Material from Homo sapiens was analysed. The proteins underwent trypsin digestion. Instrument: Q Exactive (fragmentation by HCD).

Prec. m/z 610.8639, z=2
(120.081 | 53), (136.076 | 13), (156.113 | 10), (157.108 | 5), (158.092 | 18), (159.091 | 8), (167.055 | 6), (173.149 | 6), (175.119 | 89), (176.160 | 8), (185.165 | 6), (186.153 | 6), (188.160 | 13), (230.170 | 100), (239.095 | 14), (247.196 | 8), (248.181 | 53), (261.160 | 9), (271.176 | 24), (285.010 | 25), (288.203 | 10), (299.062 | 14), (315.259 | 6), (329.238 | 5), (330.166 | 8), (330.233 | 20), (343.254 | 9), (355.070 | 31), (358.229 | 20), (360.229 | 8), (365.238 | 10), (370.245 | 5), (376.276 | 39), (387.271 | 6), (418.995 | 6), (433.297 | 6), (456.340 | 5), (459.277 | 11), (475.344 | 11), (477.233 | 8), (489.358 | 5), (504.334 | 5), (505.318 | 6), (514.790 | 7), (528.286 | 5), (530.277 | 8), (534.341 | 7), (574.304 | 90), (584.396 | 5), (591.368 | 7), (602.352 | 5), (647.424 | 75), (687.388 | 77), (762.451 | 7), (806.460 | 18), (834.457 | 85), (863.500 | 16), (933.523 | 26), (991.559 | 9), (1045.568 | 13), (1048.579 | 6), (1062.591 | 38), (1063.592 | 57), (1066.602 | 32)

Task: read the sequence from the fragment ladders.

With m/z 610.8639 and charge 2+, the precursor has a neutral mass of 1219.713 Da.

y fragments, read from the C-terminus, starting with one water and one proton (19.018):
y1 175.119: +156.101 = R
y2 288.203: +113.084 = L/I
y3 387.271: +99.068 = V
y4 534.341: +147.070 = F
y5 647.424: +113.083 = L/I
y6 762.451: +115.027 = D
y7 863.500: +101.049 = T
MH+ minus the last y ion: 357.22 = Q with the terminal +229.16

b series from the N-terminal end, starting value H+ (1.007):
b1 358.229: +357.222 = Q with the terminal +229.16
b2 459.277: +101.048 = T
b3 574.304: +115.027 = D
b4 687.388: +113.084 = L/I
b5 834.457: +147.069 = F
b6 933.523: +99.066 = V
What is left from the last b ion to MH+ less water: 269.19 = a gap that may be L/I + R (this step gives no order)

So the match is [TMT6plex]-QTDLFVLR, and its mass works out to 1219.713 Da. These steps cannot tell L from I.

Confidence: 0.99
Peak annotations: 120.081: immonium F, 157.108: y1-H2O, 158.092: y1-NH3, 175.119: y1, 230.170: tag ion, 261.160: int LF, 271.176: y2-NH3, 288.203: y2, 330.166: int TDL, 330.233: a1, 358.229: b1, 360.229: int LFV, 370.245: y3-NH3, 387.271: y3, 459.277: b2, 477.233: int TDLF, 534.341: y4, 574.304: b3, 602.352: p-NH3^2, 647.424: y5, 687.388: b4, 762.451: y6, 806.460: a5, 834.457: b5, 863.500: y7, 933.523: b6